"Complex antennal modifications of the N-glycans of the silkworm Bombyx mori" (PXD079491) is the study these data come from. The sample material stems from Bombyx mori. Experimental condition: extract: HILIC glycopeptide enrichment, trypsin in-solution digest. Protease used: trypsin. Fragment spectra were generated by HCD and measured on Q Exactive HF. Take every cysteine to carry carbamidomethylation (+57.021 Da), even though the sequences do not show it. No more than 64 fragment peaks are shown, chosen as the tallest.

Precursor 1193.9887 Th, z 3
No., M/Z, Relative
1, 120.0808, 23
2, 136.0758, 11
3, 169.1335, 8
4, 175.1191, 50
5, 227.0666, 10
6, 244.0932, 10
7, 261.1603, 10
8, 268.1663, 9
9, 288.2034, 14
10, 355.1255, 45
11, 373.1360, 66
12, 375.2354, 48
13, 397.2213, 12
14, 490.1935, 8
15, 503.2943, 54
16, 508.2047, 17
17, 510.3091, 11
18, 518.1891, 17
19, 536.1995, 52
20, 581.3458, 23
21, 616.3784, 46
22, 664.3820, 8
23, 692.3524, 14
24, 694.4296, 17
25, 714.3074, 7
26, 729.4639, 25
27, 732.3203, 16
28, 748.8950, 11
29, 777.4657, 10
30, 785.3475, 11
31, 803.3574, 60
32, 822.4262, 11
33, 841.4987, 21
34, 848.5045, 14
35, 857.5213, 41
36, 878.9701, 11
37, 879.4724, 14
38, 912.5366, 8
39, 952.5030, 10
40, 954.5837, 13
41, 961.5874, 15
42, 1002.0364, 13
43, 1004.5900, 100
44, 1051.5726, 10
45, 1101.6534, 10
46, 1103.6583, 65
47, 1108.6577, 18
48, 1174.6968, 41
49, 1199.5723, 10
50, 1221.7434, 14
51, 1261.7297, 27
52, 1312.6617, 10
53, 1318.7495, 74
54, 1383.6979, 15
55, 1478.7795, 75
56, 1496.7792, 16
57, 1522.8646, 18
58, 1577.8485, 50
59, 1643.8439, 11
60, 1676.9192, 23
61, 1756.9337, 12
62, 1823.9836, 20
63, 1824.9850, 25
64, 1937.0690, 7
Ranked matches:
#1 EDQYPVAPWLLALFIFVVCGSAVFQIIQSIR: almost certain
Modified residues: only the fixed ones; Formula: C171H259N39O43S; Bonds covered: 25 of 30; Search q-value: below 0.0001; Species: Bombyx mori
Identified fragments: 120.0808 = F immonium | 136.0758 = Y immonium | 175.1191 = y1 | 227.0666 = b2-H2O | 244.0932 = int DQ | 261.1603 = int LF | 268.1663 = int PVA | 288.2034 = y2 | 355.1255 = b3-H2O | 373.1360 = b3 | 375.2354 = y3 | 397.2213 = int PWL | 503.2943 = y4 | 508.2047 = a4 | 510.3091 = int PWLL | 518.1891 = b4-H2O | 536.1995 = b4 | 581.3458 = int PWLLA | 616.3784 = y5 | 664.3820 = int PVAPWL | 694.4296 = int PWLLAL | 714.3074 = b6-H2O | 729.4639 = y6 | 732.3203 = b6 | 785.3475 = b7-H2O | 803.3574 = b7 | 857.5213 = y7 | 1004.5900 = y8 | 1103.6583 = y9 | 1174.6968 = y10 | 1199.5723 = b10 | 1261.7297 = y11 | 1312.6617 = b11 | 1318.7495 = y12 | 1383.6979 = b12 | 1478.7795 = y13 | 1496.7792 = b13 | 1522.8646 = y27++ | 1577.8485 = y14 | 1643.8439 = b14 | 1676.9192 = y15 | 1756.9337 = b15 | 1823.9836 = y16 | 1824.9850 = y16 M+1 | 1937.0690 = y17